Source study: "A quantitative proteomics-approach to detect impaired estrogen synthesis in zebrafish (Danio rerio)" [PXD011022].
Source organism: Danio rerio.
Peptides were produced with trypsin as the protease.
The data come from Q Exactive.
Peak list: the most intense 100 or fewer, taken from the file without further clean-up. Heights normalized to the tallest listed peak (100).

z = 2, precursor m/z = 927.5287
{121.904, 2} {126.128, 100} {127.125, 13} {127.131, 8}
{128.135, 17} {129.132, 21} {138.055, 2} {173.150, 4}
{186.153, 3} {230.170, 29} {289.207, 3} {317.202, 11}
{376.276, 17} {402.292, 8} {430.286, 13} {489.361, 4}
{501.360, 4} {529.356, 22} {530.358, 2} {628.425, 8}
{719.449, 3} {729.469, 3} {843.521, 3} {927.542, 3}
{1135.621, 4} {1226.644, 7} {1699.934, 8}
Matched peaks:
- 126.128: tag reporter
- 127.125: tag reporter
- 127.131: tag reporter
- 128.135: tag reporter
- 129.132: tag reporter
- 230.170: whole tag
- 289.207: a1
- 317.202: b1
- 376.276: y1
- 402.292: a2
- 430.286: b2
- 489.361: y2
- 501.360: a3
- 529.356: b3
- 530.358: b3 isotope
- 628.425: b4
- 719.449: y4
- 729.469: b5
- 843.521: b6
- 1135.621: b8
- 1226.644: y8
Sequence: [TMT6plex]-SIVVTNYEETIK[TMT6plex] (0.99)
Chemical formula: C78[13C]8H142N16[15N]2O26 | Mass error: -6.6 ppm | Matched intensity: 93% | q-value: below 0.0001